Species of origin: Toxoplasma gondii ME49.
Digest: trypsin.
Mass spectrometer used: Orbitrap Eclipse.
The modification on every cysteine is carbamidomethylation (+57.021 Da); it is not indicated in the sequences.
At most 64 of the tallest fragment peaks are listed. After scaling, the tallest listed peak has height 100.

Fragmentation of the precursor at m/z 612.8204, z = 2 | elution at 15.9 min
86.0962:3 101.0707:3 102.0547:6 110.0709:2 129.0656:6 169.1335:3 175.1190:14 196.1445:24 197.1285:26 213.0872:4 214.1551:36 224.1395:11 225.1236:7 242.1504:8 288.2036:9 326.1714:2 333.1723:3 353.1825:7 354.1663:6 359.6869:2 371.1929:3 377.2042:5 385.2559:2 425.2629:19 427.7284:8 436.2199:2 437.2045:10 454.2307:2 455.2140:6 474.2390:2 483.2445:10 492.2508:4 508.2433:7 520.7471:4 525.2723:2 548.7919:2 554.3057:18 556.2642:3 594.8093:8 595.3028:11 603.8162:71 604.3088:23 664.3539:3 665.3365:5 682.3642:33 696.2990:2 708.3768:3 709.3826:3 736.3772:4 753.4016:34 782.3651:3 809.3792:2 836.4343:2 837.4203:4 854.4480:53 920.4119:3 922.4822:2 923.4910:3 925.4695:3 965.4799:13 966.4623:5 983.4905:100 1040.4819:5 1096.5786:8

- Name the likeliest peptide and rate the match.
  QIETAQEHIR
Confidence: 99%

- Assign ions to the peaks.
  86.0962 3 imm(L/I)
101.0707 3 a1
102.0547 6 imm(E)
110.0709 2 imm(H)
129.0656 6 ?
169.1335 3 ?
175.1190 14 y1
196.1445 24 ?
197.1285 26 ?
213.0872 4 ?
214.1551 36 a2
224.1395 11 b2-H2O
225.1236 7 b2-NH3
242.1504 8 b2
288.2036 9 y2
326.1714 2 ?
333.1723 3 y5-NH3++
353.1825 7 b3-H2O
354.1663 6 b3-NH3
359.6869 2 ?
371.1929 3 b3
377.2042 5 y6++
385.2559 2 ?
425.2629 19 y3
427.7284 8 y7++
436.2199 2 ?
437.2045 10 ?
454.2307 2 b4-H2O
455.2140 6 b4-NH3
474.2390 2 ?
483.2445 10 y8-H2O++
492.2508 4 y8++
508.2433 7 ?
520.7471 4 ?
525.2723 2 b5-H2O
548.7919 2 y9++
554.3057 18 y4
556.2642 3 ?
594.8093 8 ?
595.3028 11 ?
603.8162 71 parent-H2O++
604.3088 23 parent-NH3++
664.3539 3 y5-H2O
665.3365 5 y5-NH3
682.3642 33 y5
696.2990 2 ?
708.3768 3 ?
709.3826 3 ?
736.3772 4 y6-NH3
753.4016 34 y6
782.3651 3 b7-H2O
809.3792 2 ?
836.4343 2 y7-H2O
837.4203 4 y7-NH3
854.4480 53 y7
920.4119 3 b8-NH3
922.4822 2 ?
923.4910 3 ?
925.4695 3 ?
965.4799 13 y8-H2O
966.4623 5 y8-NH3
983.4905 100 y8
1040.4819 5 ?
1096.5786 8 y9

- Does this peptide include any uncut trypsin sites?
  There are none.

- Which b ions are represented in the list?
  b2 and b3.

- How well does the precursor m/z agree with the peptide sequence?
  That is an error of +0.3 ppm, since the calculated m/z is 612.8202.